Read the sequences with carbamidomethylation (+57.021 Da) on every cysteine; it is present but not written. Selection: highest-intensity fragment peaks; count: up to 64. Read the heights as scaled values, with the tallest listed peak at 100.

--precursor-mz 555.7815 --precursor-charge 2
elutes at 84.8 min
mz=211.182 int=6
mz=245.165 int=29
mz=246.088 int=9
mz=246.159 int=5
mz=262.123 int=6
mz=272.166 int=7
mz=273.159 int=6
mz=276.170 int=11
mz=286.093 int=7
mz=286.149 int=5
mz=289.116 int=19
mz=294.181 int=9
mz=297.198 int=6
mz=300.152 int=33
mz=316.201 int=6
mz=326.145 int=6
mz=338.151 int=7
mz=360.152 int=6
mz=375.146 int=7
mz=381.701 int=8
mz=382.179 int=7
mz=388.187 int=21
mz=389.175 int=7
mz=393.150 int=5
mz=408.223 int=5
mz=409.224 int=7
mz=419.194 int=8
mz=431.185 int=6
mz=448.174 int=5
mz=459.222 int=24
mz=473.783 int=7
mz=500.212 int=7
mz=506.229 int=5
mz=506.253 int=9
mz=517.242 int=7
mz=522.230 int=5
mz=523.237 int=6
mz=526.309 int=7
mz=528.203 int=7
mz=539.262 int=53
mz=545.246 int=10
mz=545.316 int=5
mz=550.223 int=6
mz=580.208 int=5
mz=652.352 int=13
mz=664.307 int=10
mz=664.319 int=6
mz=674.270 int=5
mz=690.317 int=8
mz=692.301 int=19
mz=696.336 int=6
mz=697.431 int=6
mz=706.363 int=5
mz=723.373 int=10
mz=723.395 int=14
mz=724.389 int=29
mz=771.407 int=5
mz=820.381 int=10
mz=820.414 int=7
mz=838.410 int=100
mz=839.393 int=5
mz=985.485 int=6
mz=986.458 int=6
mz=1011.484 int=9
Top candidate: (+26)-VFDAIMNFK
ID confidence: 0.85
Intensity explained: 42%; Bond coverage: 7 of 8; Protein match: Elongation factor 2 (EEF2, P13639); Location: 300-308; Neutral mass: 1109.548 Da; Residues the ladder does not order: F8-K9
Marked peaks:
mz=211.182 int=6 "unassigned"
mz=245.165 int=29 "a2"
mz=246.088 int=9 "unassigned"
mz=246.159 int=5 "unassigned"
mz=262.123 int=6 "unassigned"
mz=272.166 int=7 "unassigned"
mz=273.159 int=6 "b2"
mz=276.170 int=11 "y2-H2O"
mz=286.093 int=7 "unassigned"
mz=286.149 int=5 "unassigned"
mz=289.116 int=19 "unassigned"
mz=294.181 int=9 "y2"
mz=297.198 int=6 "unassigned"
mz=300.152 int=33 "unassigned"
mz=316.201 int=6 "unassigned"
mz=326.145 int=6 "unassigned"
mz=338.151 int=7 "unassigned"
mz=360.152 int=6 "unassigned"
mz=375.146 int=7 "unassigned"
mz=381.701 int=8 "unassigned"
mz=382.179 int=7 "unassigned"
mz=388.187 int=21 "b3"
mz=389.175 int=7 "unassigned"
mz=393.150 int=5 "unassigned"
mz=408.223 int=5 "y3"
mz=409.224 int=7 "unassigned"
mz=419.194 int=8 "unassigned"
mz=431.185 int=6 "unassigned"
mz=448.174 int=5 "unassigned"
mz=459.222 int=24 "b4"
mz=473.783 int=7 "unassigned"
mz=500.212 int=7 "unassigned"
mz=506.229 int=5 "unassigned"
mz=506.253 int=9 "unassigned"
mz=517.242 int=7 "unassigned"
mz=522.230 int=5 "y4-NH3"
mz=523.237 int=6 "unassigned"
mz=526.309 int=7 "unassigned"
mz=528.203 int=7 "unassigned"
mz=539.262 int=53 "y4"
mz=545.246 int=10 "unassigned"
mz=545.316 int=5 "unassigned"
mz=550.223 int=6 "unassigned"
mz=580.208 int=5 "unassigned"
mz=652.352 int=13 "y5"
mz=664.307 int=10 "unassigned"
mz=664.319 int=6 "unassigned"
mz=674.270 int=5 "unassigned"
mz=690.317 int=8 "unassigned"
mz=692.301 int=19 "unassigned"
mz=696.336 int=6 "unassigned"
mz=697.431 int=6 "unassigned"
mz=706.363 int=5 "y6-NH3"
mz=723.373 int=10 "unassigned"
mz=723.395 int=14 "y6"
mz=724.389 int=29 "unassigned"
mz=771.407 int=5 "unassigned"
mz=820.381 int=10 "unassigned"
mz=820.414 int=7 "unassigned"
mz=838.410 int=100 "y7"
mz=839.393 int=5 "unassigned"
mz=985.485 int=6 "y8"
mz=986.458 int=6 "unassigned"
mz=1011.484 int=9 "unassigned"

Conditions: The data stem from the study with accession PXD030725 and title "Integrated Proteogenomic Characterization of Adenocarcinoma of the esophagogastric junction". Sample species: Homo sapiens. Recorded for this sample: material: esophagogastric junction tissue. The proteins underwent trypsin digestion. Mass spectrometer used: autoflex.